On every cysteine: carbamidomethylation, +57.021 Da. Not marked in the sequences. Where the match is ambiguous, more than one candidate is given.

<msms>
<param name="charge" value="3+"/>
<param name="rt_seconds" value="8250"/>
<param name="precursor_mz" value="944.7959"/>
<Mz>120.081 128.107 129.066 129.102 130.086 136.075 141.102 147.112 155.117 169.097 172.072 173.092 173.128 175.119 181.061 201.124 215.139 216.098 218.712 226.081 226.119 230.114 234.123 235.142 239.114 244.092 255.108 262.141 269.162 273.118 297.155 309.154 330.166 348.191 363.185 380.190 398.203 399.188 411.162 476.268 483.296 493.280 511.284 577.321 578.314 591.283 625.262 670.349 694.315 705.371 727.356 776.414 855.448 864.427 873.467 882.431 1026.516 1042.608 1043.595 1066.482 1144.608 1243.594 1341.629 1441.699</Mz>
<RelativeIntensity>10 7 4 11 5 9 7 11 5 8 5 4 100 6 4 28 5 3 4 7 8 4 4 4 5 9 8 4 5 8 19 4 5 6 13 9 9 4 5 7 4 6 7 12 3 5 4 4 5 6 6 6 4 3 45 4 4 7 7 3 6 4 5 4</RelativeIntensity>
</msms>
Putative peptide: SIENFDAMGIHTGDSITVAPAQTLTDK
Probability correct: 0.90
Theoretical neutral mass: 2831.3647 Da
Mass error: +0.4 ppm
Explained intensity: 68%
Protein match: Carbamoyl phosphate synthase large chain (carB, B4F2U1)
Residues: 233-259
Precursor neutral mass: 2831.366 Da
Peptide ends: one end was not made by the enzyme
Marked peaks: 147.11 = y1, 262.14 = y2, 363.19 = y3, 476.27 = y4, 577.32 = y5, 705.37 = y6, 776.41 = y7, 873.47 = y8, 1144.61 = y11, 201.12 = b2, 330.17 = b3, 591.28 = b5, 129.10 = y1-H2O, 130.09 = y1-NH3, 173.09 = y3-H2O(2+), 855.45 = y8-H2O, 1243.59 = y24-NH3(2+), 173.13 = a2, 141.10 = int. AP-CO, 169.10 = int. AP, 215.14 = int. IT, 216.10 = int. EN-CO, 226.08 = int. EN-H2O, 230.11 = int. QT, 239.11 = int. HT, 244.09 = int. EN, 297.16 = int. PAQ, 398.20 = int. PAQT, 411.16 = int. HTGD, 511.28 = int. PAQTL, 120.08 = immonium F

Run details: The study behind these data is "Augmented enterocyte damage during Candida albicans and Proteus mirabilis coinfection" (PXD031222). The study's record names Candida albicans and Proteus mirabilis HI4320. The sample: strain: HI4320; medium: KBM cell culture medium; treatment: none (unconditioned medium); time: 5 h. Proteolysis was carried out with trypsin. For these measurements the instrument was Q Exactive HF.